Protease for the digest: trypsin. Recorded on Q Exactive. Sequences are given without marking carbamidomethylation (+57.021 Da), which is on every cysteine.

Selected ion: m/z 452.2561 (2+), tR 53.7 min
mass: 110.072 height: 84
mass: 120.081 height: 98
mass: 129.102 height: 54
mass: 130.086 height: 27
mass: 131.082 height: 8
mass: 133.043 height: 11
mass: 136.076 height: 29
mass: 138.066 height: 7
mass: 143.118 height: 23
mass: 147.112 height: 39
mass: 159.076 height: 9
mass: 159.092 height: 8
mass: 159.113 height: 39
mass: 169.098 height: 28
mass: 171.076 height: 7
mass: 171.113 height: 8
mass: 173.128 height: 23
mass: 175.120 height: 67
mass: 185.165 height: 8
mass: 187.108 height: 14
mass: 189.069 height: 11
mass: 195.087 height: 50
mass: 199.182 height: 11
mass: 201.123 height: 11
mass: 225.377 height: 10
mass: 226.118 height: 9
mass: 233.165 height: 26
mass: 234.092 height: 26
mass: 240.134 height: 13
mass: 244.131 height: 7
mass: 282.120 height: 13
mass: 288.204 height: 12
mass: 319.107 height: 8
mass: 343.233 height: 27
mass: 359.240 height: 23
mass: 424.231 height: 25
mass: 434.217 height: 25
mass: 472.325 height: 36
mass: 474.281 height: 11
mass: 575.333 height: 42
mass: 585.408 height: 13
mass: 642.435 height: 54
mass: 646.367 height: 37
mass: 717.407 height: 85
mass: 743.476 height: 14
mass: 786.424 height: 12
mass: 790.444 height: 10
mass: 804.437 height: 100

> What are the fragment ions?
175.120: y1, 288.204: y2, 474.281: y3, 575.333: y4, 646.367: y5, 717.407: y6, 804.437: y7, 187.108: b2, 786.424: y7-18, 169.098: b2-18, 240.134: b3-18, 159.113: a2, 226.118: int AAT-18, 244.131: int AAT, 159.092: Imm-W

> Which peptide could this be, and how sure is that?
VSAATWIR (high, 99%)

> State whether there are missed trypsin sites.
Zero.

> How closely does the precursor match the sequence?
The error is +0.3 ppm relative to the theoretical m/z of 452.2560.

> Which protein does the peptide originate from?
Peptidase S26 domain-containing protein (LOC101259874, A0A3Q7HZU0), residues 2 to 9.

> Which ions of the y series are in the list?
y1, y2, y3, y4, y5, y6 and y7.